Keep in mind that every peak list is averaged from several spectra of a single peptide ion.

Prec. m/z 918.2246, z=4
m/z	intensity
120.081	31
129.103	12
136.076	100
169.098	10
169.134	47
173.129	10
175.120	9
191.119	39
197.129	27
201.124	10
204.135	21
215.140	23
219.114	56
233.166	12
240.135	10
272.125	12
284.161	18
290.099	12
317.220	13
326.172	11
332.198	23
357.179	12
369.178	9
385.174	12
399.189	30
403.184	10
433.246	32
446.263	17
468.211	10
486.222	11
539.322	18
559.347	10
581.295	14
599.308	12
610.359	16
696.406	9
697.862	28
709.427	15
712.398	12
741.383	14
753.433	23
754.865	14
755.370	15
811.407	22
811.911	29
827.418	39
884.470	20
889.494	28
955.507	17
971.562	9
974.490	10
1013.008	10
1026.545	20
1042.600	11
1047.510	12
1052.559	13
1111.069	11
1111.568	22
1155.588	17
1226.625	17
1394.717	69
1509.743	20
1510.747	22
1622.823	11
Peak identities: 175.12: y_1, 889.49: y_8, 1052.56: y_9, 754.87: b_13^2, 811.41: b_14^2, 1047.51: b_18^2, 326.17: internal PID, 120.08: imm(F), 136.08: imm(Y), 755.37: b_13^2 13C, 811.91: b_14^2 13C
Proposed peptide: RGLDDAIMEEHQILPIDM[+15.9949]VVVNLYPFAQTVAR
ID confidence: probable
Lower-ranked matches: none found
Bond coverage: 6 of 31
Residues the ladder does not order: R1-I13, P15-M18, V19-L23, P25-A31

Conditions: This one is from Escherichia coli. Fragment ions were generated by HCD.